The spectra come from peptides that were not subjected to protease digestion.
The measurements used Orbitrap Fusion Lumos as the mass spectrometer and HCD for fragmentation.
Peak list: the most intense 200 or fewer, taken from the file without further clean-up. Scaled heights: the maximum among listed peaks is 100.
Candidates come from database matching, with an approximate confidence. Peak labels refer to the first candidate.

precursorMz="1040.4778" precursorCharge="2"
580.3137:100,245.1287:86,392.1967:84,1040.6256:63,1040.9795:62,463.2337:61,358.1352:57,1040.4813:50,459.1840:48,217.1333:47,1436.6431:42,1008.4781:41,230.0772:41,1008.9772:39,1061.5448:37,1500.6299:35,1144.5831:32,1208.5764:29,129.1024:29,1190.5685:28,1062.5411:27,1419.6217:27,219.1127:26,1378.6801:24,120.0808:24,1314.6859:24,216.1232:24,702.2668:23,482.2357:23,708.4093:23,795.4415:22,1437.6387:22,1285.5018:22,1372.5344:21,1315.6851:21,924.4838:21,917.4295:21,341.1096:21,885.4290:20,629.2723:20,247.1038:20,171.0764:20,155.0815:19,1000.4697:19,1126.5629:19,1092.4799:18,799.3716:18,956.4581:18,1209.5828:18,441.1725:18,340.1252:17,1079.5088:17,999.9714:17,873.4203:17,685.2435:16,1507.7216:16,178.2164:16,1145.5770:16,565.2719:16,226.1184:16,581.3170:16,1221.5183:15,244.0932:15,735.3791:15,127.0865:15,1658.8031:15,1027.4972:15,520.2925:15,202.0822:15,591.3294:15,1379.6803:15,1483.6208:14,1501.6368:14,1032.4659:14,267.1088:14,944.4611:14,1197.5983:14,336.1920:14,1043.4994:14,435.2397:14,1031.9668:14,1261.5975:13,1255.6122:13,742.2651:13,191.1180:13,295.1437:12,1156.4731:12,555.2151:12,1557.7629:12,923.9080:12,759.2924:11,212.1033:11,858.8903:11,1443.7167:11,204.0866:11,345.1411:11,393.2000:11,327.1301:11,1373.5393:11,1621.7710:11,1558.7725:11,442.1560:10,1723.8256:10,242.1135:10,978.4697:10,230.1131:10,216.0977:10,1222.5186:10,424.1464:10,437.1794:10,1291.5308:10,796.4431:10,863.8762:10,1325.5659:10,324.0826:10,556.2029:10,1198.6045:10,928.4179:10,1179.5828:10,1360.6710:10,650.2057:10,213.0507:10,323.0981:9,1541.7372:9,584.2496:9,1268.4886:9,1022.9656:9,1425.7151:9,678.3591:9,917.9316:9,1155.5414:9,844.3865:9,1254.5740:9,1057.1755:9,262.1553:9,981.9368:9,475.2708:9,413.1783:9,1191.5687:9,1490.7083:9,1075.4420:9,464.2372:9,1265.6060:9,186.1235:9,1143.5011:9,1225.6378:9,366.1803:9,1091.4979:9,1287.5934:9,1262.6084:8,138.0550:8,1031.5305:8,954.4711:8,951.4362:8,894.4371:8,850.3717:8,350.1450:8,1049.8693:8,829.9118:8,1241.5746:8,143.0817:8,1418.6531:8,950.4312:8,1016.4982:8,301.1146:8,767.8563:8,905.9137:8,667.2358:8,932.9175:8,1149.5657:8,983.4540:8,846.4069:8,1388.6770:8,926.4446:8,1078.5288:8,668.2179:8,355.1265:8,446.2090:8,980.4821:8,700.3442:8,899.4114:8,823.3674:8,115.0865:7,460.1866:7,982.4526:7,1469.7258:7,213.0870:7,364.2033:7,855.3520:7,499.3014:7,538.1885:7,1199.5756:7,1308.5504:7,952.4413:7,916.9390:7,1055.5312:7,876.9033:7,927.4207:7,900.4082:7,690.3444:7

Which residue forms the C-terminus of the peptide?
Valine [V].

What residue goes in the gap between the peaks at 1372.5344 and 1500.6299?
Gap 128.0955: lysine (K), residue mass 128.0950.

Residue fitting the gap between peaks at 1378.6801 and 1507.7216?
The spacing comes out at 129.0415. That corresponds to glutamate (E), residue mass 129.0426.

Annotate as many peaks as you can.
| m/z | ion |
|---|---|
| 336.1920 | y3+ |
| 580.3137 | y5+ |
| 708.4093 | y6+ |
| 795.4415 | y7+ |
| 924.4838 | y8+ |
| 1061.5448 | y9+ |
| 1208.5764 | y10+ |
| 1378.6801 | y12+ |
| 1507.7216 | y13+ |
| 1621.7710 | y14+ |
| 983.4540 | y17++ |
| 230.0772 | b2+ |
| 358.1352 | b3+ |
| 459.1840 | b4+ |
| 702.2668 | b6+ |
| 759.2924 | b7+ |
| 1156.4731 | b10+ |
| 1285.5018 | b11+ |
| 1372.5344 | b12+ |
| 1500.6299 | b13+ |
| 981.9368 | b17++ |
| 1144.5831 | y10-CH4SO+ |
| 1190.5685 | y10-H2O+ |
| 1314.6859 | y12-CH4SO+ |
| 1360.6710 | y12-H2O+ |
| 1490.7083 | y13-NH3+ |
| 1557.7629 | y14-CH4SO+ |
| 916.9390 | y16-H2O++ |
| 917.4295 | y16-NH3++ |
| 213.0507 | b2-NH3+ |
| 340.1252 | b3-H2O+ |
| 341.1096 | b3-NH3+ |
| 441.1725 | b4-H2O+ |
| 442.1560 | b4-NH3+ |
| 555.2151 | b5-H2O+ |
| 556.2029 | b5-NH3+ |
| 685.2435 | b6-NH3+ |
| 742.2651 | b7-NH3+ |
| 855.3520 | b8-NH3+ |
| 1221.5183 | b11-CH4SO+ |
| 1268.4886 | b11-NH3+ |
| 1308.5504 | b12-CH4SO+ |
| 1436.6431 | b13-CH4SO+ |
| 1483.6208 | b13-NH3+ |
| 863.8762 | b15-H2O++ |
| 202.0822 | a2+ |
| 1008.4781 | precursor-CH4SO++ |
| 1031.9668 | precursor-NH3++ |
| 1040.4813 | precursor++ |
| 301.1146 | NEG internal |
| 327.1301 | DQT-H2O internal |
| 345.1411 | DQT internal |
| 366.1803 | FFA internal |
| 392.1967 | PFF internal |
| 463.2337 | PFFA internal |
| 482.2357 | HESK internal |
| 520.2925 | KPFF internal |
| 120.0808 | Imm-F |
| 393.2000 | PFF internal iso1 |
| 460.1866 | b4+ iso1 |
| 464.2372 | PFFA internal iso1 |
| 581.3170 | y5+ iso1 |
| 796.4431 | y7+ iso1 |
| 917.9316 | y16-NH3++ iso1 |
| 1008.9772 | precursor-CH4SO++ iso1 |
| 1032.4659 | precursor-NH3++ iso1 |
| 1040.9795 | precursor++ iso1 |
| 1062.5411 | y9+ iso1 |
| 1145.5770 | y10-CH4SO+ iso1 |
| 1191.5687 | y10-H2O+ iso1 |
| 1209.5828 | y10+ iso1 |
| 1222.5186 | b11-CH4SO+ iso1 |
| 1315.6851 | y12-CH4SO+ iso1 |
| 1373.5393 | b12+ iso1 |
| 1379.6803 | y12+ iso1 |
| 1437.6387 | b13-CH4SO+ iso1 |
| 1501.6368 | b13+ iso1 |
| 1558.7725 | y14-CH4SO+ iso1 |

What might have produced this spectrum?
NDQTNEGIM(ox)HESKPFFAV - secure, 99%

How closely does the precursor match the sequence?
With a calculated m/z of 1040.4757, the error comes to +2.1 ppm.

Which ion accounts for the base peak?
m/z 580.3137 corresponds to y5+, i.e. the last 5 residues (PFFAV), charge 1+.

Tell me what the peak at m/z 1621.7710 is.
Assignment for m/z 1621.7710: y14+, i.e. the last 14 residues (NEGIMHESKPFFAV), charge 1+.